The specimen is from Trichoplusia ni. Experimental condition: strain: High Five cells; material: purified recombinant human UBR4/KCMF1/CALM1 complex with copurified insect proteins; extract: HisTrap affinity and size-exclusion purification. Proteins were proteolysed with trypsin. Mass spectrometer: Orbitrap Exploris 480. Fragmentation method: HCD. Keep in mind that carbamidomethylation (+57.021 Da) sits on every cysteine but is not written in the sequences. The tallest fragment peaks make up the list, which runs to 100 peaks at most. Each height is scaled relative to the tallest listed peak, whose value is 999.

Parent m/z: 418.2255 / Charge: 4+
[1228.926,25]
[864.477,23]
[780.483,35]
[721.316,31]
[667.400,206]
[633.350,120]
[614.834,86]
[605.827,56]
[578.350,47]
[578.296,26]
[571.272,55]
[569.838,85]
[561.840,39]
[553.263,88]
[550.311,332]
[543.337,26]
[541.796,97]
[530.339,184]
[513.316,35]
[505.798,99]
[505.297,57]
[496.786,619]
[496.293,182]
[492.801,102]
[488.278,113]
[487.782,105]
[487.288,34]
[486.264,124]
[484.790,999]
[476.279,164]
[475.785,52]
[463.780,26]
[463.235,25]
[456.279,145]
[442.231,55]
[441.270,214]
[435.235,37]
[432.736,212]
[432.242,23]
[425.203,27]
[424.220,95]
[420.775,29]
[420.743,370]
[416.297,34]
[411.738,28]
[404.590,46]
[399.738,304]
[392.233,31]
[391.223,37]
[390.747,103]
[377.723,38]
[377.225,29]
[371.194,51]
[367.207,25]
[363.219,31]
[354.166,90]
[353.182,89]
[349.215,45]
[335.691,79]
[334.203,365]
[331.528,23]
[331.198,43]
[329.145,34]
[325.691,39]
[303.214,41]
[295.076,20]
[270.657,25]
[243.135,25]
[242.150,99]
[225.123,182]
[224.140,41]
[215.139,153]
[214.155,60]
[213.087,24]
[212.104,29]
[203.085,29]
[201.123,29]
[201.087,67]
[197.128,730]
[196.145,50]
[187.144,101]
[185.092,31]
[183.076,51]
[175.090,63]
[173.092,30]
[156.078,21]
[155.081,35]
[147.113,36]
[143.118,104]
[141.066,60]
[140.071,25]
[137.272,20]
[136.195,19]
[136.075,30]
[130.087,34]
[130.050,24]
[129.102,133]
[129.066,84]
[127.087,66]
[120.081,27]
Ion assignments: y1-H2O at 129.102; y1-NH3 at 130.087; y1 at 147.113; a2 at 214.155; b2-H2O at 224.140; b2-NH3 at 225.123; b2 at 242.150; y2 at 303.214; y5++ at 349.215; b3-H2O at 353.182; b3-NH3 at 354.166; y9+++ at 367.207; b3 at 371.194; y6-NH3++ at 391.223; y6++ at 399.738; b4-H2O at 424.220; b4-NH3 at 425.203; b4 at 442.231; y7++ at 456.279; y8-H2O++ at 475.785; y8-NH3++ at 476.279; y8++ at 484.790; y9-NH3++ at 541.796; y4-NH3 at 543.337; y9++ at 550.311; b5-H2O at 553.263; b5 at 571.272; y10-H2O++ at 605.827; y10++ at 614.834
Interpretation: QLEAEMGITHTRRK, very strong
Chemical formula: C69H120N24O22S | Monoisotopic mass: 1668.8730 Da | Error: -0.0 ppm | Matched intensity: 37% | Measured neutral mass: 1668.873 Da | Stretches of unproven order: Q1-L2, H10-R12